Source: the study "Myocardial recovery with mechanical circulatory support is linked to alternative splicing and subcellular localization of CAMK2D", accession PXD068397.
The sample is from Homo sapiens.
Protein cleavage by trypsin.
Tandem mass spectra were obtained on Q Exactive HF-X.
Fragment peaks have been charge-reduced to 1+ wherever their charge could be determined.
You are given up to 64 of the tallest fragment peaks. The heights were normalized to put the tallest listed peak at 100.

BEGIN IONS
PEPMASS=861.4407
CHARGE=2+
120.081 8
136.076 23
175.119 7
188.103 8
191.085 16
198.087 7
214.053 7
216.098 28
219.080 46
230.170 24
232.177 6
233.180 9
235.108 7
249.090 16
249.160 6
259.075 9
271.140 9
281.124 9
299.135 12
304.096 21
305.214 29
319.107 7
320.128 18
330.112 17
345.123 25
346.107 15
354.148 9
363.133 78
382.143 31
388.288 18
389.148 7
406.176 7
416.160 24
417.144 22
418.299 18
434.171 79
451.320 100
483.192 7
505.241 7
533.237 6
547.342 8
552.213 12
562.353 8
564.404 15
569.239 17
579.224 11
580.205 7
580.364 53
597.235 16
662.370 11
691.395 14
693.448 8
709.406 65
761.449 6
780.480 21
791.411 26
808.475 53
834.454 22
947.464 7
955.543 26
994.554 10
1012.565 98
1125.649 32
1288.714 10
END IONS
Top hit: NTM(ox)AYIGFVEEK(tmtpro)
Assignment confidence: secure
Elemental formula: C71[13C]7H121N15[15N]2O24S
Protein match: PDZ and LIM domain protein 5 (PDLIM5, Q96HC4)
Protein positions: 451-462
Residues the ladder does not order: N1-T2
Ions assigned:
| m/z | ion |
|---|---|
| 120.081 | Imm-F |
| 136.076 | Imm-Y |
| 188.103 | a2+ |
| 191.085 | int M(ox)A-CO |
| 198.087 | b2-H2O+ |
| 216.098 | b2+ |
| 219.080 | int M(ox)A |
| 235.108 | int AY |
| 249.090 | int TM(ox) |
| 299.135 | b3-CH4SO+ |
| 305.214 | cleaved tag |
| 320.128 | int TM(ox)A |
| 345.123 | b3-H2O+ |
| 346.107 | b3-NH3+ |
| 363.133 | b3+ |
| 382.143 | int M(ox)AY |
| 406.176 | a4+ |
| 416.160 | b4-H2O+ |
| 417.144 | b4-NH3+ |
| 434.171 | b4+ |
| 451.320 | y1+ |
| 483.192 | int TM(ox)AY |
| 533.237 | b5-CH4SO+ |
| 562.353 | y2-H2O+ |
| 569.239 | a5+ |
| 579.224 | b5-H2O+ |
| 580.205 | b5-NH3+ |
| 580.364 | y2+ |
| 597.235 | b5+ |
| 691.395 | y3-H2O+ |
| 709.406 | y3+ |
| 808.475 | y4+ |
| 955.543 | y5+ |
| 994.554 | y6-H2O+ |
| 1012.565 | y6+ |
| 1125.649 | y7+ |
| 1288.714 | y8+ |